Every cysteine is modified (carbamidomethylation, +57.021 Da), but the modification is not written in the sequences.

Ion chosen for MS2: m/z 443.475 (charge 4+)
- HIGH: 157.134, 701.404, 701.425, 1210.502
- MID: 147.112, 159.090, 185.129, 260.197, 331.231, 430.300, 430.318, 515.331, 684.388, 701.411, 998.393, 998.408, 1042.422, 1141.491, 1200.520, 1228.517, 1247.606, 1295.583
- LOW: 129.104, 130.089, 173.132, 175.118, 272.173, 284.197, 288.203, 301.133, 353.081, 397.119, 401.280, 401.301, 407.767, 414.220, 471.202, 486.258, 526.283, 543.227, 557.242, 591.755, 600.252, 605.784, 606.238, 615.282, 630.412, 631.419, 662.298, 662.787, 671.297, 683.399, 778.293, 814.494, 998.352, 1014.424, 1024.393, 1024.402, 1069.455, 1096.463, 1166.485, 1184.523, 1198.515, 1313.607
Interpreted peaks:
y1	147.112
y2	260.197
y3	331.231
y4	430.300
y6	630.412
y11	1247.606
b7	778.293
b9	1042.422
b10	1141.491
b11	1228.517
b9-H2O	1024.402
b11-H2O	1210.502
a11	1200.520
internal LVA	284.197
ID: NLQPASEYTVSLVAIK, carrying a calcium ion in place of two protons (+37.947 Da) at an undetermined site (confidence 0.90)
Precursor neutral mass: 1769.871 Da

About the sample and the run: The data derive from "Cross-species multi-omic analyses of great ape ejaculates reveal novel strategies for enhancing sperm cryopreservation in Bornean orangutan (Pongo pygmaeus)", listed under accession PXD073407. Organisms in this study: Pan troglodytes and Pongo pygmaeus. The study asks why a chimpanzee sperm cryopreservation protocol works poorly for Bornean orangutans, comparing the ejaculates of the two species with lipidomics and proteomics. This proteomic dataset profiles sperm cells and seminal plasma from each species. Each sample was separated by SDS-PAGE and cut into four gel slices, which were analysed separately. Sample details: material: seminal plasma. Proteolysis was carried out with trypsin. Mass spectrometer: Orbitrap Fusion.